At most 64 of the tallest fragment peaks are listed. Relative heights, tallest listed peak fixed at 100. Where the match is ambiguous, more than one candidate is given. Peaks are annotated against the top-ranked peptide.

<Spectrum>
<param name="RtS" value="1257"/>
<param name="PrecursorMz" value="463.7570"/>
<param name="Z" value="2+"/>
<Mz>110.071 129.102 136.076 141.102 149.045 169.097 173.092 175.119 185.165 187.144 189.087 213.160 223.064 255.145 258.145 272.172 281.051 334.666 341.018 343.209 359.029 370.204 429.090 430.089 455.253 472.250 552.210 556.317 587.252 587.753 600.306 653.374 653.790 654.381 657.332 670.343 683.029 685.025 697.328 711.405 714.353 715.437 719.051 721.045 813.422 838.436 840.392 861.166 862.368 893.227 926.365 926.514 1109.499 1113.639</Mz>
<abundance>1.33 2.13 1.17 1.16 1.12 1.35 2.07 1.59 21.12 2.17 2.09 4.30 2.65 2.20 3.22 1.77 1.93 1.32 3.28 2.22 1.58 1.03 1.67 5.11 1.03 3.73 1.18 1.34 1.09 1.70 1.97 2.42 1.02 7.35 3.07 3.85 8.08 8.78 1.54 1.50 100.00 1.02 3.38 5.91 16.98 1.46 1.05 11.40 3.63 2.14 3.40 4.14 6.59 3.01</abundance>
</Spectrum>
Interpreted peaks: 175.119 (y1), 272.172 (y2), 343.209 (y3), 472.250 (y4), 600.306 (y5), 657.332 (y6), 714.353 (y7), 813.422 (y8), 213.160 (b2), 255.145 (y2-NH3), 697.328 (y7-NH3), 185.165 (a2), 141.102 (internal-AP-CO), 169.097 (internal-AP)
Putative IDs:
- IVGGQEAPR | very high
Mods: none
Theoretical neutral mass: 925.4981 Da
Error: +1.4 ppm
Matched intensity: 58%
Cleavages seen: 8 of 8

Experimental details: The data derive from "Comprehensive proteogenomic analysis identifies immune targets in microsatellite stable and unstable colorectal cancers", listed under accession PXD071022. Taxonomy: Homo sapiens. These peptides were analyzed without prior protease digestion. Mass spectrometer used: Orbitrap Ascend.